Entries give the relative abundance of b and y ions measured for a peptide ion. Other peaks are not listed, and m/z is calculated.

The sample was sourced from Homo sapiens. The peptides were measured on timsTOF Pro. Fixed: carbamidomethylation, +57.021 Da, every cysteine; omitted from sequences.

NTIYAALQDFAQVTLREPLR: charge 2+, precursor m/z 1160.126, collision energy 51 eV
pico m/z 385.256, int. 100 [y3]
pico m/z 492.245, int. 19 [b4]
pico m/z 563.282, int. 47 [b5]
pico m/z 634.320, int. 32 [b6]
pico m/z 747.404, int. 26 [b7]
pico m/z 1111.658, int. 7 [y9]

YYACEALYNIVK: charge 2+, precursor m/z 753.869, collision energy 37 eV
pico m/z 359.265, int. 100 [y3]
pico m/z 636.372, int. 35 [y5]
pico m/z 749.456, int. 74 [y6]
pico m/z 820.493, int. 72 [y7]
pico m/z 949.535, int. 79 [y8]
pico m/z 1180.603, int. 32 [y10]

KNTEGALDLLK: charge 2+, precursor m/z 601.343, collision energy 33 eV
pico m/z 243.145, int. 88 [b2]
pico m/z 260.197, int. 100 [y2]
pico m/z 344.193, int. 52 [b3]
pico m/z 373.281, int. 49 [y3]
pico m/z 473.235, int. 49 [b4]
pico m/z 488.308, int. 71 [y4]
pico m/z 530.257, int. 99 [b5]
pico m/z 601.294, int. 100 [b6]
pico m/z 601.392, int. 41 [y5]
pico m/z 672.429, int. 50 [y6]
pico m/z 714.378, int. 45 [b7]
pico m/z 729.451, int. 81 [y7]
pico m/z 829.405, int. 63 [b8]
pico m/z 858.493, int. 38 [y8]
pico m/z 942.489, int. 95 [b9]
pico m/z 959.541, int. 56 [y9]
pico m/z 1055.573, int. 66 [b10]
pico m/z 1073.584, int. 63 [y10]

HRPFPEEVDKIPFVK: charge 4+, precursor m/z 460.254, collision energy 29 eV
pico m/z 246.181, int. 22 [y2]
pico m/z 294.167, int. 40 [b2]
pico m/z 318.174, int. 27 [b5²⁺]
pico m/z 382.696, int. 37 [b6²⁺]
pico m/z 391.220, int. 22 [b3]
pico m/z 393.250, int. 30 [y3]
pico m/z 447.217, int. 54 [b7²⁺]
pico m/z 473.292, int. 16 [y8²⁺]
pico m/z 490.302, int. 100 [y4]
pico m/z 496.751, int. 15 [b8²⁺]
pico m/z 538.288, int. 30 [b4]
pico m/z 554.265, int. 24 [b9²⁺]
pico m/z 603.386, int. 27 [y5]
pico m/z 618.312, int. 40 [b10²⁺]
pico m/z 674.854, int. 22 [b11²⁺]
pico m/z 731.481, int. 8 [y6]
pico m/z 764.384, int. 32 [b6]
pico m/z 846.508, int. 14 [y7]
pico m/z 893.426, int. 40 [b7]
pico m/z 992.495, int. 13 [b8]
pico m/z 1107.522, int. 18 [b9]
pico m/z 1203.662, int. 18 [y10]
pico m/z 1235.617, int. 4 [b10]

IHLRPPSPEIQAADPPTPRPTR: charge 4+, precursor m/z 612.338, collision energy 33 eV
pico m/z 251.150, int. 3 [b2]
pico m/z 309.198, int. 7 [b5²⁺]
pico m/z 364.214, int. 10 [y6²⁺]
pico m/z 364.234, int. 8 [b3]
pico m/z 401.240, int. 13 [b7²⁺]
pico m/z 412.741, int. 2 [y7²⁺]
pico m/z 461.267, int. 100 [y8²⁺]
pico m/z 514.288, int. 9 [b9²⁺]
pico m/z 518.780, int. 7 [y9²⁺]
pico m/z 520.335, int. 10 [b4]
pico m/z 554.299, int. 8 [y10²⁺]
pico m/z 570.830, int. 6 [b10²⁺]
pico m/z 589.817, int. 8 [y11²⁺]
pico m/z 626.373, int. 5 [y5]
pico m/z 634.859, int. 8 [b11²⁺]
pico m/z 653.847, int. 14 [y12²⁺]
pico m/z 670.378, int. 8 [b12²⁺]
pico m/z 710.389, int. 13 [y13²⁺]
pico m/z 727.421, int. 3 [y6]
pico m/z 763.410, int. 11 [b14²⁺]
pico m/z 774.910, int. 6 [y14²⁺]
pico m/z 801.473, int. 12 [b7]
pico m/z 824.474, int. 8 [y7]
pico m/z 915.479, int. 4 [y17²⁺]
pico m/z 921.526, int. 5 [y8]
pico m/z 1027.568, int. 8 [b9]
pico m/z 1140.652, int. 4 [b10]

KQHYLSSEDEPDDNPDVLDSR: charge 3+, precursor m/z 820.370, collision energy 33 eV
pico m/z 262.151, int. 18 [y2]
pico m/z 377.178, int. 23 [y3]
pico m/z 394.220, int. 35 [b3]
pico m/z 401.209, int. 86 [y7²⁺]
pico m/z 490.262, int. 14 [y4]
pico m/z 544.754, int. 31 [b9²⁺]
pico m/z 557.283, int. 16 [b4]
pico m/z 589.330, int. 35 [y5]
pico m/z 609.275, int. 25 [b10²⁺]
pico m/z 621.784, int. 100 [y11²⁺]
pico m/z 670.367, int. 21 [b5]
pico m/z 704.357, int. 31 [y6]
pico m/z 772.829, int. 45 [b13²⁺]
pico m/z 801.410, int. 56 [y7]
pico m/z 829.850, int. 20 [b14²⁺]
pico m/z 878.376, int. 17 [b15²⁺]
pico m/z 915.453, int. 15 [y8]
pico m/z 973.474, int. 8 [b8]
pico m/z 1030.480, int. 46 [y9]
pico m/z 1101.975, int. 36 [y19²⁺]
pico m/z 1142.996, int. 36 [b20²⁺]
pico m/z 1145.507, int. 15 [y10]
pico m/z 1166.004, int. 19 [y20²⁺]
pico m/z 1217.543, int. 17 [b10]
pico m/z 1242.560, int. 44 [y11]

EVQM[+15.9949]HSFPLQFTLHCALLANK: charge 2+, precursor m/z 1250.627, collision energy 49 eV
pico m/z 332.193, int. 100 [y3]
pico m/z 445.277, int. 34 [y4]
pico m/z 558.361, int. 83 [y5]
pico m/z 641.271, int. 49 [b5]
pico m/z 728.303, int. 51 [b6]
pico m/z 789.429, int. 55 [y7]
pico m/z 875.372, int. 65 [b7]
pico m/z 926.488, int. 14 [y8]
pico m/z 1287.688, int. 87 [y11]